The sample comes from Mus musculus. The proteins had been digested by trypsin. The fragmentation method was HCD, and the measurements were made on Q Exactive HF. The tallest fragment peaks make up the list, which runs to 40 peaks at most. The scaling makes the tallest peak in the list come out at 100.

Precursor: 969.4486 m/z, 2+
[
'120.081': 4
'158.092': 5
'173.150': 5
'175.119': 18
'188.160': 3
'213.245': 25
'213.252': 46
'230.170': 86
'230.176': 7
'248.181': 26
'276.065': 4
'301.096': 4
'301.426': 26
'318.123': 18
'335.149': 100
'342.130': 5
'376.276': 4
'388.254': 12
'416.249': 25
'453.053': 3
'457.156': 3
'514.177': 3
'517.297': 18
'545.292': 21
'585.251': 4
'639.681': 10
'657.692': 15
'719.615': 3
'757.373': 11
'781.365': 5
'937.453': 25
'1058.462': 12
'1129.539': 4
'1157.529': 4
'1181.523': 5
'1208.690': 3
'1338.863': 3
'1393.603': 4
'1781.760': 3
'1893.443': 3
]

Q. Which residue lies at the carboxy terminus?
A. Arginine, written R.

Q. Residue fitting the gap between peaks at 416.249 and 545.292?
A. Spacing 129.043 -> glutamate (E), residue mass 129.043.

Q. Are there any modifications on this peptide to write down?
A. Yes. Present: a TMT 6/10/11-plex tag on the N-terminus, deamidation on N6 and carbamidomethylation on C13.

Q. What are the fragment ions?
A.
* 175.119 = y1 +R
* 335.149 = y2 +C[+57.0215]
* 781.365 = y6
* 937.453 = y8 +GV
* 1181.523 = y10 +EN[+0.9840]
* 1393.603 = y12 +PD
* 416.249 = b1 +[+229.1629]-W
* 545.292 = b2 +E
* 757.373 = b4 +PD
* 1058.462 = b7 +EN[+0.9840]G
* 1157.529 = b8 +V
* 158.092 = y1-NH3
* 318.123 = y2-NH3
* 388.254 = a1
* 517.297 = a2
* 1129.539 = a8
* 276.065 = internal DC[+57.0215]
* 342.130 = internal EPD
* 457.156 = internal PDEN[+0.9840]
* 514.177 = internal PDEN[+0.9840]G
* 120.081 = imm(F)
* 230.170 = whole tag

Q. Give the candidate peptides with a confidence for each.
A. [+229.1629]-WEPDEN[+0.9840]GVIAFDC[+57.0215]R
Conf.: confident, 98%

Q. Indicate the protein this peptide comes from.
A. Voltage-dependent calcium channel subunit alpha-2/delta-3 (Cacna2d3, Q9Z1L5), residues 229 to 242.

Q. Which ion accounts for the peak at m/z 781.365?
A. The peak at m/z 781.365 is assigned to y6, which represents the last 6 residues (IAFDCR), charge 1+.